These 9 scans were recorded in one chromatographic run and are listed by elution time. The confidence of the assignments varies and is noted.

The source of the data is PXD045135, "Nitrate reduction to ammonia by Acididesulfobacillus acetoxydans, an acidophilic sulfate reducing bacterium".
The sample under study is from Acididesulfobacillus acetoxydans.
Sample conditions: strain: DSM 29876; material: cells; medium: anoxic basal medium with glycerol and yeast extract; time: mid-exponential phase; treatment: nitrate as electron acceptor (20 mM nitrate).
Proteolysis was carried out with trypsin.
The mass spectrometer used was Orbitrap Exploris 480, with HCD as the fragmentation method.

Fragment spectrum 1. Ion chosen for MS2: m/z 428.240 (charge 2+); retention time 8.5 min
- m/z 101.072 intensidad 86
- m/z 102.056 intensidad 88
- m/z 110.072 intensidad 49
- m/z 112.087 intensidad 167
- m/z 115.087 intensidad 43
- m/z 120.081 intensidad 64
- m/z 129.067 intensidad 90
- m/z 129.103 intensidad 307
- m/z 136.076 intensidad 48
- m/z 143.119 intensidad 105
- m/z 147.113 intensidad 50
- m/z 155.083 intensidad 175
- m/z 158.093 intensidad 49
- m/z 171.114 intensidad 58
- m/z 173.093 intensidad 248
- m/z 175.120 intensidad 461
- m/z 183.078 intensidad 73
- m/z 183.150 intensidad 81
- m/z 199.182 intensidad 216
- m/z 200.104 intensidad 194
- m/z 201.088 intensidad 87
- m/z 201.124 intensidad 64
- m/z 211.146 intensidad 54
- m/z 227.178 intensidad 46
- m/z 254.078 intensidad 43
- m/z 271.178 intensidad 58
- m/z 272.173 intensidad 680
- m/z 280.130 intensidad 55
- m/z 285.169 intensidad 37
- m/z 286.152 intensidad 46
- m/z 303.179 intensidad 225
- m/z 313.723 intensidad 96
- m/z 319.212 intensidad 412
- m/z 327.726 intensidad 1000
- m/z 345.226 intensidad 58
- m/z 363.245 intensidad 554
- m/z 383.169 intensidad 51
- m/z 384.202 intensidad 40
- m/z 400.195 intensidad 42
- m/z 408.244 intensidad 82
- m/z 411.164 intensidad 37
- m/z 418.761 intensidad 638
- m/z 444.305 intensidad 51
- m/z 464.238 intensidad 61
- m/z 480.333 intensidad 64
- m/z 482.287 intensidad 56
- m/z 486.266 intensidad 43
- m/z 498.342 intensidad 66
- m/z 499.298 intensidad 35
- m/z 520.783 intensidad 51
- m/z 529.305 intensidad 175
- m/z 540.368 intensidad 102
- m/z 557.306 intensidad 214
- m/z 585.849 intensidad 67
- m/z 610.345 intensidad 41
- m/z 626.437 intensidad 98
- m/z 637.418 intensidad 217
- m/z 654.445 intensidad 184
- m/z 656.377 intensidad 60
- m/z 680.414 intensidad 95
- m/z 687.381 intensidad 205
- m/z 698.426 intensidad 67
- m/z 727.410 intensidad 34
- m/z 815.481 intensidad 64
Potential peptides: {"GAAVAVDPR": "99%"}
Share of listed intensity explained: 23%
Peaks accounted for: a2 at 101.072, imm. R-NH3 at 112.087, b2 at 129.067, y1-NH3 at 158.093, y1 at 175.120, b3 at 200.104, y2 at 272.173, y4 at 486.266, y5 at 557.306, y6 at 656.377, y7 at 727.410

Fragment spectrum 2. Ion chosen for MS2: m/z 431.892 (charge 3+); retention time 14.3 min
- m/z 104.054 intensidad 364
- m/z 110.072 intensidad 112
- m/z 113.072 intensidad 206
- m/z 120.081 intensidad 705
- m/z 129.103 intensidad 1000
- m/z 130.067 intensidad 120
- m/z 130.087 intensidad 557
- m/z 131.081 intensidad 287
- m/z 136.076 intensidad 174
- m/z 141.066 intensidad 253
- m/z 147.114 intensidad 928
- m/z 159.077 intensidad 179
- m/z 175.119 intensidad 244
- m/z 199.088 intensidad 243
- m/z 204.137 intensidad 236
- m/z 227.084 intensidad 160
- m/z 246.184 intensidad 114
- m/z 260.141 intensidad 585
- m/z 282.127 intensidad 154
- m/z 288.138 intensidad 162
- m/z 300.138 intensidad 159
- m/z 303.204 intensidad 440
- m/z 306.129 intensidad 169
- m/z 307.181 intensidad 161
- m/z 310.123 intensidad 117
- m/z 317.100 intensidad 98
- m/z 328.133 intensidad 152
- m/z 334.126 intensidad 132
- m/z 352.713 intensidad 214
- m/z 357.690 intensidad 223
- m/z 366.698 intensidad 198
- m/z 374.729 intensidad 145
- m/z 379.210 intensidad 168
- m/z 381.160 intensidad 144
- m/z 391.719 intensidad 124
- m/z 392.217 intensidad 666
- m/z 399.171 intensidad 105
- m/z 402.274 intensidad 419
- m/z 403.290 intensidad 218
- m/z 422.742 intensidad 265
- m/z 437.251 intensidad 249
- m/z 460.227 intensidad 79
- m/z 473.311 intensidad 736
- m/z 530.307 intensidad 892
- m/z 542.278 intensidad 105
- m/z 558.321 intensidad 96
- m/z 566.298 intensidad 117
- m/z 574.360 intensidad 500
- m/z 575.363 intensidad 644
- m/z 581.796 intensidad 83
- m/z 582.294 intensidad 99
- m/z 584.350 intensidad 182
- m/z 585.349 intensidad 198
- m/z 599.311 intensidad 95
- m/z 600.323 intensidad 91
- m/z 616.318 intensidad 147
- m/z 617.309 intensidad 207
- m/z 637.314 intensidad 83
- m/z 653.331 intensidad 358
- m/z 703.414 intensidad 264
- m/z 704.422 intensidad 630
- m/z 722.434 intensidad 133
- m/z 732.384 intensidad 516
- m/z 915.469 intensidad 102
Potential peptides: {"IQHYVSEYVR": "90%"}
Share of listed intensity explained: 10%
Peaks accounted for: imm. H at 110.072, imm. Y at 136.076, y1 at 175.119, b3 at 379.210, y3 at 437.251, b4 at 542.278, y4 at 566.298, y9-H2O(2+) at 581.796, y9-H2O(2+)+i at 582.294, y5 at 653.331, y7 at 915.469

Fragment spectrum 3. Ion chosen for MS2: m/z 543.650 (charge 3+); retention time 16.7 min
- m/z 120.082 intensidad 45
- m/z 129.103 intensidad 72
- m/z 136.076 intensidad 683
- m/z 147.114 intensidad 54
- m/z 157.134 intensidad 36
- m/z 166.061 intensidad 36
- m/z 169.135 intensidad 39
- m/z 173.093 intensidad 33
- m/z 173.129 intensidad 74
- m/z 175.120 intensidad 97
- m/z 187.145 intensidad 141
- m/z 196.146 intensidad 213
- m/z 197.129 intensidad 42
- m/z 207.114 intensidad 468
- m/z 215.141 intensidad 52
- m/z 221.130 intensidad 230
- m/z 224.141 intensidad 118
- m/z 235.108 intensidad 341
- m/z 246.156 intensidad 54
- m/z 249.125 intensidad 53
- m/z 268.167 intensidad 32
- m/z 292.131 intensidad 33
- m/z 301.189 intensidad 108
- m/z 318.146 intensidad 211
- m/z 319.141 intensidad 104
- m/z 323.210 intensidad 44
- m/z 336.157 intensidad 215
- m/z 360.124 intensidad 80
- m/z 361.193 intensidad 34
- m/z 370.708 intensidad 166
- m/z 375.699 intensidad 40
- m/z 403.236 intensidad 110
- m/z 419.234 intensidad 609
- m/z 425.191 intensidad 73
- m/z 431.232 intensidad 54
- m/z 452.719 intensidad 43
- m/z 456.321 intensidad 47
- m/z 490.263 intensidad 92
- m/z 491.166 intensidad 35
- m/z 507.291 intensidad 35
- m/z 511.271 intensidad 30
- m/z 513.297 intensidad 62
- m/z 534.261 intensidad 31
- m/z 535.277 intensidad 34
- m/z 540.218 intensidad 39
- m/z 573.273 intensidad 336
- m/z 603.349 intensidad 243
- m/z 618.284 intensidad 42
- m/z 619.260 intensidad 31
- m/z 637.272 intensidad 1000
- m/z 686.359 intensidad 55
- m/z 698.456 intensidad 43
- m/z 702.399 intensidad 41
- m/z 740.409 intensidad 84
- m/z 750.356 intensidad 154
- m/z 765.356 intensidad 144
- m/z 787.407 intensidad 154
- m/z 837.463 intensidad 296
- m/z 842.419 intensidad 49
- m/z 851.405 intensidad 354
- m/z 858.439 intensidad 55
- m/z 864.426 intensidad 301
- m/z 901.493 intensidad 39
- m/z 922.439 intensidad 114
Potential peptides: {"KTVNTAGSTALEPLVK": "60%"}
Peaks accounted for: y1-H2O at 129.103, y1 at 147.114, y4 at 456.321, y6 at 698.456
Likely also present: YATLPDM[Oxidation]MK [z=2] - b2 at 235.108, b3 at 336.157, y3 at 425.191, y4 at 540.218, y5 at 637.272, y6 at 750.356, y7 at 851.405, y8 at 922.439

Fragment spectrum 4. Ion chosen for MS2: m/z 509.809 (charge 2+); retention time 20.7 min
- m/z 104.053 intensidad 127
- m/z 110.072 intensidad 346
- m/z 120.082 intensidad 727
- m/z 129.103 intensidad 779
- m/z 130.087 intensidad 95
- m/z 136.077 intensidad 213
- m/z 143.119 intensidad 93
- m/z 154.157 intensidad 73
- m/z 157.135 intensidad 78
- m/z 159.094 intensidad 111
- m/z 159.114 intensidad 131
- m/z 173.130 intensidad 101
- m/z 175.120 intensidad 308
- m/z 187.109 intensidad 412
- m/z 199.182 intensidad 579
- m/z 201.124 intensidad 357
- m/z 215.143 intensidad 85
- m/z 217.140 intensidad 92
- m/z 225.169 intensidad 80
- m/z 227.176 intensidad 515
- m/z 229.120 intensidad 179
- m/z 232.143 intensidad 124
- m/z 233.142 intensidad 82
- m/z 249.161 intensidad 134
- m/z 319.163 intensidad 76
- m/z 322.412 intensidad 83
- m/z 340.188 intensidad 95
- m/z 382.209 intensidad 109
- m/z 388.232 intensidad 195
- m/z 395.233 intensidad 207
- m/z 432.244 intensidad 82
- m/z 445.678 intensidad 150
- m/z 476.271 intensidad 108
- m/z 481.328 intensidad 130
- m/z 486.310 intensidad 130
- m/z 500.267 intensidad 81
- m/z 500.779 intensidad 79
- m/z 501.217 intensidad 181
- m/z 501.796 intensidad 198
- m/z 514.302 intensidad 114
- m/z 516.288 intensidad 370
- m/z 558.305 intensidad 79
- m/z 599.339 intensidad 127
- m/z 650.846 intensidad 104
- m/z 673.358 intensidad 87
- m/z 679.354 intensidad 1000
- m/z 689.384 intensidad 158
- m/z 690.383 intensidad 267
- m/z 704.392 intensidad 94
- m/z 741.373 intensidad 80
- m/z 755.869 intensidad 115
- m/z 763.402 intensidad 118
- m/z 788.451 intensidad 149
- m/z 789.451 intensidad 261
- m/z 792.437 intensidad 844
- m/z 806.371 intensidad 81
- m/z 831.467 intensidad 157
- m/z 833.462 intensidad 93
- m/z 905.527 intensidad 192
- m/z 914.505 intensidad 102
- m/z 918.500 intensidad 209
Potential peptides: {"LLIYQAAAR": "99%"}
Share of listed intensity explained: 34%
Peaks accounted for: imm. Y at 136.077, y1 at 175.120, a2 at 199.182, b2 at 227.176, y4 at 388.232, y5 at 516.288, y6 at 679.354, y7 at 792.437, y8 at 905.527

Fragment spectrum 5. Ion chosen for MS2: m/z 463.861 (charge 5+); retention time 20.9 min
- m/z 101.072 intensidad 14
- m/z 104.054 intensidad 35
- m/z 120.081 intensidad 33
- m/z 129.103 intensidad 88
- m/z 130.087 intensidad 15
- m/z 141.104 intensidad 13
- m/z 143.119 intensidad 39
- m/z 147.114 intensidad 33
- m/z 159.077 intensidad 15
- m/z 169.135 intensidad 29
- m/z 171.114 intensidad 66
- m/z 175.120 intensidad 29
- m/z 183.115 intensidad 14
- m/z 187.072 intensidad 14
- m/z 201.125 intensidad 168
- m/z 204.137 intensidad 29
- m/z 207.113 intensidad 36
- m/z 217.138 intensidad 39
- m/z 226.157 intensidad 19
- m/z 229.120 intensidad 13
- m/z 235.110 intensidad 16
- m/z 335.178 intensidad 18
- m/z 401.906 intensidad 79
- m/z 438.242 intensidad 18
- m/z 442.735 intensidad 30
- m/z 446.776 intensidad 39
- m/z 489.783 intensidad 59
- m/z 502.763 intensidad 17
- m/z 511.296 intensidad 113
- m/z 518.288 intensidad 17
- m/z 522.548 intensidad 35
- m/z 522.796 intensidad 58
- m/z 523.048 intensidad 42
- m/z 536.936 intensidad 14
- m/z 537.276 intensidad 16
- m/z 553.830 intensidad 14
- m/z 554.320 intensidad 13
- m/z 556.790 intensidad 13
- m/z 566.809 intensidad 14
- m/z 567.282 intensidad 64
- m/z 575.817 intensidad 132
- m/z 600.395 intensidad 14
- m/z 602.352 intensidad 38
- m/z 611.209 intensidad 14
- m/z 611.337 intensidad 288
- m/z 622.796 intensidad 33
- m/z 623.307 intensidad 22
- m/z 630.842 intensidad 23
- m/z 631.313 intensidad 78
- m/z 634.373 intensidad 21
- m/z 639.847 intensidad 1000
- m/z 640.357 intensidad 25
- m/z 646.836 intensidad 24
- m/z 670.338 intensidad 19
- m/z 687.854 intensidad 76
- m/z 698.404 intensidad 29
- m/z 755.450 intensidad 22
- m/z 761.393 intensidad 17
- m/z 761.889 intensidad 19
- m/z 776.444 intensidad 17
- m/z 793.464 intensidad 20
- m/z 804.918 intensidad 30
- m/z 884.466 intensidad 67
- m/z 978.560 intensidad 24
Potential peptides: {"DIGEALRNKDPKPLQHWAVK": "90%"}
Share of listed intensity explained: 17%
Peaks accounted for: imm. Q at 101.072, y1-H2O at 129.103, y1-NH3 at 130.087, y1 at 147.114, a2 at 201.125, b2 at 229.120, y10(3+) at 401.906, y8(2+) at 489.783, y9(2+) at 553.830, b10(2+) at 556.790, y10(2+) at 602.352, y16(3+) at 634.373, y5 at 640.357, y8 at 978.560

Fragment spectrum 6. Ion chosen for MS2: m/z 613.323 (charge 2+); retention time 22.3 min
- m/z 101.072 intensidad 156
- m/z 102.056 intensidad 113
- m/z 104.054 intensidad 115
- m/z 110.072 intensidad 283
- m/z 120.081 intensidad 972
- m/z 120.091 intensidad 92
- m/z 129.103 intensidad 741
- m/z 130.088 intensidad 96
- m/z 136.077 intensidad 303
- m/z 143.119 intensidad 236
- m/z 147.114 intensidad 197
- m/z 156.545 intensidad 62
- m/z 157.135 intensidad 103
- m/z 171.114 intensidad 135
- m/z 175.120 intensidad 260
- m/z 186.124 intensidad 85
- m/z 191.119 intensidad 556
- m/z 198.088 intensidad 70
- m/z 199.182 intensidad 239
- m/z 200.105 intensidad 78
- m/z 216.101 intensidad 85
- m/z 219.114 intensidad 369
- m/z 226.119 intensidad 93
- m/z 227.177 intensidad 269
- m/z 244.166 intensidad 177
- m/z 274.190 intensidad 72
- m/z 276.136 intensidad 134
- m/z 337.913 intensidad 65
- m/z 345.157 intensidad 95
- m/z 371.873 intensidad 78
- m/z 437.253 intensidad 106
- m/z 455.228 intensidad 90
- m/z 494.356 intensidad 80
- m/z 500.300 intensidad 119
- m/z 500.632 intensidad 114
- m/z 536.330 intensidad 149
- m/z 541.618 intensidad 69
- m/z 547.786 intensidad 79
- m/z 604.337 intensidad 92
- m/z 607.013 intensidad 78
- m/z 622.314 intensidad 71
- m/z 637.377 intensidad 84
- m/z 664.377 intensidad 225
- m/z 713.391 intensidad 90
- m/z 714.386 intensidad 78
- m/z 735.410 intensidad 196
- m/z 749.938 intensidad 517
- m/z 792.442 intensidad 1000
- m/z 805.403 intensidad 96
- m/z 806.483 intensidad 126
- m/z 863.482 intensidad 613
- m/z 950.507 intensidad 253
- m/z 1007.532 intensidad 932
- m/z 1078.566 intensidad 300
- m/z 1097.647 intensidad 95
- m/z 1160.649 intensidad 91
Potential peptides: {"FAGSAGAQVYVR": "99%"}
Share of listed intensity explained: 57%
Peaks accounted for: imm. Q at 101.072, imm. F at 120.081, imm. Y at 136.077, y1 at 175.120, a2 at 191.119, int. AGS-H2O at 198.088, int. AQ at 200.105, int. AGS at 216.101, b2 at 219.114, y2 at 274.190, b3 at 276.136, b4-H2O at 345.157, y3 at 437.253, y4 at 536.330, y5 at 664.377, y6 at 735.410, y7 at 792.442, y8 at 863.482, y9 at 950.507, y10 at 1007.532, y11 at 1078.566

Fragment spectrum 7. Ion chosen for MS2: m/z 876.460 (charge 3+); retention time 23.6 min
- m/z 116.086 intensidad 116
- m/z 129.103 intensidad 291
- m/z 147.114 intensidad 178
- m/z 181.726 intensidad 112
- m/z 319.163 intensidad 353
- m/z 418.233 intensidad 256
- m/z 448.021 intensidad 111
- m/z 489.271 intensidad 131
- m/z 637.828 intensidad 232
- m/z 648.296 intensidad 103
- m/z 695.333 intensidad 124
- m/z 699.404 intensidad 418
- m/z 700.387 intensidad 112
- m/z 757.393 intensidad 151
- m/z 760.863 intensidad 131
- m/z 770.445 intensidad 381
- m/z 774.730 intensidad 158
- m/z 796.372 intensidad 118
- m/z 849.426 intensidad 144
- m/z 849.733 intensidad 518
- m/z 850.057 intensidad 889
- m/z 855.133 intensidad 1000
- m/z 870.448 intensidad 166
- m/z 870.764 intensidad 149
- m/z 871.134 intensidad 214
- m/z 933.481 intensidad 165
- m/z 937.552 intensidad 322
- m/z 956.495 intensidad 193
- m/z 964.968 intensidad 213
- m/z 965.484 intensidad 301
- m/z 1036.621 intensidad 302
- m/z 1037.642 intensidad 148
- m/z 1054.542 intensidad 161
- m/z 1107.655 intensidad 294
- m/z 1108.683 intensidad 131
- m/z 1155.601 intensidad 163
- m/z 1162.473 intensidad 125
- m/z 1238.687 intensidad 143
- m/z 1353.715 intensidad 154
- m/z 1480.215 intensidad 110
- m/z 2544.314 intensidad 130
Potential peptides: {"GIVVREPSVVAMDM[Oxidation]DNKAPLAVGDK": "90%"}
Share of listed intensity explained: 52%
Peaks accounted for: y1-H2O at 129.103, y1 at 147.114, y3 at 319.163, y4 at 418.233, y5 at 489.271, y12(2+) at 637.828, y13(2+) at 695.333, y7 at 699.404, y14(2+) at 760.863, y8 at 770.445, y15(2+) at 796.372, precursor-CH4SO(3+) at 855.133, precursor-H2O(3+) at 870.448, b9 at 937.552, b10 at 1036.621, b11 at 1107.655, b12 at 1238.687, b13 at 1353.715

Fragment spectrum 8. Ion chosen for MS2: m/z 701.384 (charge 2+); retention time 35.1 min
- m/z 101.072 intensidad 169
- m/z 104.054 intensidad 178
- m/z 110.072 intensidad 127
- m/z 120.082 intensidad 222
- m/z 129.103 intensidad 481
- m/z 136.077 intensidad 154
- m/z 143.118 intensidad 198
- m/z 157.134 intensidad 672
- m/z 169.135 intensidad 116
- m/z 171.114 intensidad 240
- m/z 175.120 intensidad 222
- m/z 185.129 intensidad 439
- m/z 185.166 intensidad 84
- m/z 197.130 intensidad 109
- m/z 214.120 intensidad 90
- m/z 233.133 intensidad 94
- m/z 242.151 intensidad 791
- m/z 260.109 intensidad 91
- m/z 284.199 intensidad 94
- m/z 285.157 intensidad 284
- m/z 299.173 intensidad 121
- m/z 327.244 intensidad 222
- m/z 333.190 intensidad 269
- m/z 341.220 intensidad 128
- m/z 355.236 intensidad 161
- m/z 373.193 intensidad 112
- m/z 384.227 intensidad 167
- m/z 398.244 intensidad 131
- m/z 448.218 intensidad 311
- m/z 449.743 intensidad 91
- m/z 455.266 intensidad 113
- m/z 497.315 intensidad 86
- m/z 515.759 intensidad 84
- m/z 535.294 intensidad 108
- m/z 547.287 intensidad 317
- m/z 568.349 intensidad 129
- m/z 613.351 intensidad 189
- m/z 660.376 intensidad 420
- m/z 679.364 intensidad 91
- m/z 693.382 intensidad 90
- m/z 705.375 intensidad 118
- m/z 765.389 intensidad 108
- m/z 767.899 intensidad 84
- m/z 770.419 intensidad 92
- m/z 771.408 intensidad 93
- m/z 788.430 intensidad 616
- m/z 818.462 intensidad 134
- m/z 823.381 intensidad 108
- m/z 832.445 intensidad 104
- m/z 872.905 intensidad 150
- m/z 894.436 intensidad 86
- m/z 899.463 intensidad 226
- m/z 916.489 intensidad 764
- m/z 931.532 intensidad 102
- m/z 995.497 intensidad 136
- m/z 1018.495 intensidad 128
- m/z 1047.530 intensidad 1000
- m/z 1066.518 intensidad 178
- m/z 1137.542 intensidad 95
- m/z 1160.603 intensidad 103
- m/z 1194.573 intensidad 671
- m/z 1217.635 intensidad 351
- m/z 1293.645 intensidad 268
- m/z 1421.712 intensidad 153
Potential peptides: {"ALGLMQQLVDASR": "99%"}
Share of listed intensity explained: 59%
Peaks accounted for: imm. Q at 101.072, imm. M at 104.054, int. LG-CO at 143.118, a2 at 157.134, int. LG at 171.114, y1 at 175.120, b2 at 185.129, b3 at 242.151, int. MQ at 260.109, int. LGL at 284.199, a4 at 327.244, y3 at 333.190, int. QLV at 341.220, b4 at 355.236, int. LMQ at 373.193, y4 at 448.218, y8-H2O(2+) at 449.743, y9-NH3(2+) at 515.759, y5 at 547.287, y6 at 660.376, y7-H2O at 770.419, y7-NH3 at 771.408, y7 at 788.430, y8-NH3 at 899.463, y8 at 916.489, y9 at 1047.530, y11 at 1217.635
Likely also present: LAGGVAVIQVGAATETEMKEK [z=3] - b4 at 299.173, b5 at 398.244, y4 at 535.294, b7 at 568.349, y6 at 765.389, y9 at 1066.518, y11 at 1194.573, y12 at 1293.645

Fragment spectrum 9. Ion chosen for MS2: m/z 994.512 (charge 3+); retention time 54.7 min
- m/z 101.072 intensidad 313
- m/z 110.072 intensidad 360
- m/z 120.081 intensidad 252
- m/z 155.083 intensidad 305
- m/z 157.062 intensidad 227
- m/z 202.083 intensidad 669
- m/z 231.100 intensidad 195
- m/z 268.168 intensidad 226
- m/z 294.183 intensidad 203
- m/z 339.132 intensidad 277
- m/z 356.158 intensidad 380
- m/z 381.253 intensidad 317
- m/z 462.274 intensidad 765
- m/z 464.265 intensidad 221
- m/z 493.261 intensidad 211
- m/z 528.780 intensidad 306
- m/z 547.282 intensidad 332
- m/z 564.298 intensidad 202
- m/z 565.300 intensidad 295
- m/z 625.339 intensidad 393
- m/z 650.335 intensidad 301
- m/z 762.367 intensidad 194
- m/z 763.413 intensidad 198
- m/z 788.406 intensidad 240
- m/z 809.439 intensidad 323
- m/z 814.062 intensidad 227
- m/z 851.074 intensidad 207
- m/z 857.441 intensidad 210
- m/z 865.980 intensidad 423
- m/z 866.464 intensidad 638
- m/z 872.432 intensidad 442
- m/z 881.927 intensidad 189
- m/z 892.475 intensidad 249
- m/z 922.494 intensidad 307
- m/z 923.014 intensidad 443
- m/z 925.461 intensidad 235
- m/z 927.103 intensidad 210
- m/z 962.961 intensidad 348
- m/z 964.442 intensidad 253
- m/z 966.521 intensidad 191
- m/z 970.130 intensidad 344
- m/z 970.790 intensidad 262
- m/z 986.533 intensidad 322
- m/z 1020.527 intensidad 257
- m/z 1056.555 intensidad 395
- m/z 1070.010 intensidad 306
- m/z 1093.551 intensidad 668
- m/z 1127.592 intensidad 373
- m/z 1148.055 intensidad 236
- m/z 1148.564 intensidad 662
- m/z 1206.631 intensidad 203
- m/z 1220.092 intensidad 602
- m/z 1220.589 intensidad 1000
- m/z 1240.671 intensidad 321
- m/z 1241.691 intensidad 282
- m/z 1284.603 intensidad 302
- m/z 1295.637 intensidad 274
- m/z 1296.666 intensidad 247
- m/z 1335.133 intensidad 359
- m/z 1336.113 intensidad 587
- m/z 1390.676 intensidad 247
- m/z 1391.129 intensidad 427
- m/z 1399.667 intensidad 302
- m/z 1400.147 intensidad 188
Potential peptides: {"RIEEMGGVLAAIGQNFFQQEIADAAFR": "90%"}
Share of listed intensity explained: 22%
Peaks accounted for: imm. Q at 101.072, imm. F at 120.081, y4 at 464.265, b9(2+) at 493.261, b10(2+) at 528.780, b11(2+) at 564.298, y6 at 650.335, y7 at 763.413, b8 at 872.432, y9 at 1020.527, b10 at 1056.555, b11 at 1127.592, y10 at 1148.564, b12 at 1240.671, y11 at 1295.637